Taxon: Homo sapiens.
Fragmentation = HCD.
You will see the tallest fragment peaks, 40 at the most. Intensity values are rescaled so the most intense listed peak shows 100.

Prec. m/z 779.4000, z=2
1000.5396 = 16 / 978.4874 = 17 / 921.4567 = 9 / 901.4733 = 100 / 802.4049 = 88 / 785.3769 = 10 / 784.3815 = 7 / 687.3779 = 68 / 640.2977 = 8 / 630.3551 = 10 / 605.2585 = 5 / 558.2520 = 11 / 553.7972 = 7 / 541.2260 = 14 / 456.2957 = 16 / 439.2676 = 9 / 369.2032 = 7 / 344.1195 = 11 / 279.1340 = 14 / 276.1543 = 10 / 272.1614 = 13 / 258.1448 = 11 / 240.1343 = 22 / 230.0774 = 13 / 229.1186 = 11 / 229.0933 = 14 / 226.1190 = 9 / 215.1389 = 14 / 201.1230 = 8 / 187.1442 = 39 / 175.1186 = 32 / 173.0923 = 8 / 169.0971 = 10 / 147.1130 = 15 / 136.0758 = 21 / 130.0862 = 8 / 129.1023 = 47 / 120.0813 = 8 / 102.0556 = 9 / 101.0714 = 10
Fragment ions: int(PA) at 169.0971; y1 at 175.1186; a2 at 187.1442; int(LD-CO) at 201.1230; b2 at 215.1389; int(NN) at 229.0933; int(LD) at 229.1186; int(DN) at 230.0774; int(DNN) at 344.1195; y4-NH3 at 439.2676; y4 at 456.2957; b5-NH3 at 541.2260; b5 at 558.2520; y6 at 630.3551; b6-NH3 at 640.2977; y7 at 687.3779; y8-NH3 at 785.3769; y8 at 802.4049; y9 at 901.4733; y10 at 1000.5396
Proposed peptides: {"TLDNNVVN(+0.98)GSSPAIR": "99%"}
Mods: deamidation on N8; Theoretical neutral mass: 1556.7794 Da; Precursor mass error: +3.8 ppm; Explained intensity: 66%; Observed mass: 1556.785 Da; Residues whose order the peaks leave open: T1-L2, D3-N5, P12-I14